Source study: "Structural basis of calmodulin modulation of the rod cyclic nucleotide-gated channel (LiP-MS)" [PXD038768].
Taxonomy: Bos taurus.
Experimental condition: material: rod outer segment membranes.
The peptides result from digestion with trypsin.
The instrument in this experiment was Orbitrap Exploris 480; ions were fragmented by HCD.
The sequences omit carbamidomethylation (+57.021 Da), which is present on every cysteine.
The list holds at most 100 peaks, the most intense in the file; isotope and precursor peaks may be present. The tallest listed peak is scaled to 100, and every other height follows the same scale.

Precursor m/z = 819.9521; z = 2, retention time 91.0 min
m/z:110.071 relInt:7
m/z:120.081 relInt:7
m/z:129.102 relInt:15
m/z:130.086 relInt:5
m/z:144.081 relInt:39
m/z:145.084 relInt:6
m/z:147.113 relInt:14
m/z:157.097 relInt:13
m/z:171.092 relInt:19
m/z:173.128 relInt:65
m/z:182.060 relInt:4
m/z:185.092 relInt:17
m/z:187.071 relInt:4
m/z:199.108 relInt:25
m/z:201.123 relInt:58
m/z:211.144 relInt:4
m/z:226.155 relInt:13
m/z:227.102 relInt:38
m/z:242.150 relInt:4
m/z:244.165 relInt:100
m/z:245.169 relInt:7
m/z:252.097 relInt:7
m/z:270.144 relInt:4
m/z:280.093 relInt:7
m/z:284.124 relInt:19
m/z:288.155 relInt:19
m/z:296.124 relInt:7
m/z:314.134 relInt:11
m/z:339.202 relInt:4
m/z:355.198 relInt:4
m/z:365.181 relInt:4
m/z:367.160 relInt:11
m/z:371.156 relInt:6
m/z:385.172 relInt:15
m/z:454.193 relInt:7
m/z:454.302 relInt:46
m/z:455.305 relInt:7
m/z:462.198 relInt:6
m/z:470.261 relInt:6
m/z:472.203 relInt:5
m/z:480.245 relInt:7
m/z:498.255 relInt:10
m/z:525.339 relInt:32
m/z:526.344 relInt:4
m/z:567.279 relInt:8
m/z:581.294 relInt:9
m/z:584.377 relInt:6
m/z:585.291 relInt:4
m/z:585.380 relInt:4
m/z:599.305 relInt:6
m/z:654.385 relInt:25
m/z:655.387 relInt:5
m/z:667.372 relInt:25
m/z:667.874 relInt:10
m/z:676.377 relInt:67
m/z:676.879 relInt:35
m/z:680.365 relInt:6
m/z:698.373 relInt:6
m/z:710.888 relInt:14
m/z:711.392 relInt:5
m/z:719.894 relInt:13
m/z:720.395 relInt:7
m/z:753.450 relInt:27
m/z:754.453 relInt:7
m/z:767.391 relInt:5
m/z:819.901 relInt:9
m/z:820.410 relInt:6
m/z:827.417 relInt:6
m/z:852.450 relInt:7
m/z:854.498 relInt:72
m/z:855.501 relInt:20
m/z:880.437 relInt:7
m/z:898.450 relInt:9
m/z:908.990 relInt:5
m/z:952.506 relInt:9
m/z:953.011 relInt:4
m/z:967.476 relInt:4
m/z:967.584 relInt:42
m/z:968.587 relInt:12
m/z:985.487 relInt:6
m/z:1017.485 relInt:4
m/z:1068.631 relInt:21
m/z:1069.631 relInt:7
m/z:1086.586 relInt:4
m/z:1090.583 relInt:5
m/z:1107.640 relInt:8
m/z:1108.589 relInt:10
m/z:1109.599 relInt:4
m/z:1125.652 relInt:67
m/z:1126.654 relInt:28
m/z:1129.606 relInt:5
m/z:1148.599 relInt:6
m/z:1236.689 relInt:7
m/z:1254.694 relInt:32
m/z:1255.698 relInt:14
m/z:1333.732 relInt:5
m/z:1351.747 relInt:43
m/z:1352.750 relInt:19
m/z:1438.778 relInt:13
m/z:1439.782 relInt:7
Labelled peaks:
- y1, 147.113
- y2, 244.165
- y4, 454.302
- y5, 525.339
- y6, 654.385
- y7, 753.450
- y8, 854.498
- y9, 967.584
- y10, 1068.631
- y11, 1125.652
- y12, 1254.694
- y13, 1351.747
- y13++, 676.377
- y14, 1438.778
- y14++, 719.894
- b2, 201.123
- b3, 288.155
- y1-H2O, 129.102
- y1-NH3, 130.086
- y2-H2O, 226.155
- y11-H2O, 1107.640
- y12-H2O, 1236.689
- y13-H2O, 1333.732
- y13-H2O++, 667.372
- y14-H2O++, 710.888
- b3-H2O, 270.144
- b8-H2O, 767.391
- a2, 173.128
- internal SP-CO, 157.097
- internal SP, 185.092
- internal EG, 187.071
- internal PE-CO, 199.108
- internal PL, 211.144
- internal PE, 227.102
- internal PEG, 284.124
- internal SPE-H2O, 296.124
- internal SPE, 314.134
- internal SPEG, 371.156
- internal PEGT, 385.172
- internal PEGTL, 498.255
- internal PEGTLT, 599.305
- y2 iso1, 245.169
- y4 iso1, 455.305
- y5 iso1, 526.344
- y6 iso1, 655.387
- y13-H2O++ iso1, 667.874
- y13++ iso1, 676.879
- y14-H2O++ iso1, 711.392
- y14++ iso1, 720.395
- y7 iso1, 754.453
- y8 iso1, 855.501
- y9 iso1, 968.587
- y10 iso1, 1069.631
- y11 iso1, 1126.654
- y12 iso1, 1255.698
- y13 iso1, 1352.750
- y14 iso1, 1439.782
Likeliest peptide: SLSPEGTLTVEAPLPK
Match probability: 0.99
Modified residues: none; Calculated mass: 1637.8876 Da; Error: +1.2 ppm; Intensity explained: 80%; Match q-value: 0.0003; Residues the ladder does not order: S1-L2, P13-L14